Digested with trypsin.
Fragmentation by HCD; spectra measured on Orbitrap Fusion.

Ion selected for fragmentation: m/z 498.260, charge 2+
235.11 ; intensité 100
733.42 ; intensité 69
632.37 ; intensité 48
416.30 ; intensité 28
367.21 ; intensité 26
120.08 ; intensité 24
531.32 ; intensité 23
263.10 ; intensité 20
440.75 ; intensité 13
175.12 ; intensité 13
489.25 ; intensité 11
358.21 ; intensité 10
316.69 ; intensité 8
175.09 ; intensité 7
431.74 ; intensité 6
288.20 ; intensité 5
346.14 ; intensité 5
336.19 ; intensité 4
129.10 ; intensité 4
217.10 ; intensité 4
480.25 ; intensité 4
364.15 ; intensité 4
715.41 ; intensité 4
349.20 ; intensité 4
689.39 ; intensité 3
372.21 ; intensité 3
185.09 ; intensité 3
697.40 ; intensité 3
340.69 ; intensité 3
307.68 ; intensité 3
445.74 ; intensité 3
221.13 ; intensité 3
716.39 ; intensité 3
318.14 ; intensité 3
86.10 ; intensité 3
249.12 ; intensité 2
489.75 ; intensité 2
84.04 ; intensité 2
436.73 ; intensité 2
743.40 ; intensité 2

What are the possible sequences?
DFTTDKLR, 99%

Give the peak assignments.
- 235.11: a2
- 733.42: y6
- 632.37: y5
- 416.30: y3
- 367.21: y6++
- 120.08: immonium F
- 531.32: y4
- 263.10: b2
- 440.75: y7++
- 175.12: y1
- 489.25: prec-H2O++
- 358.21: y6-H2O++
- 316.69: y5++
- 431.74: y7-H2O++
- 288.20: y2
- 346.14: b3-H2O
- 364.15: b3
- 715.41: y6-H2O
- 307.68: y5-H2O++
- 221.13: FT-CO internal
- 716.39: y6-NH3
- 86.10: immonium L/I
- 249.12: FT internal
- 489.75: prec-NH3++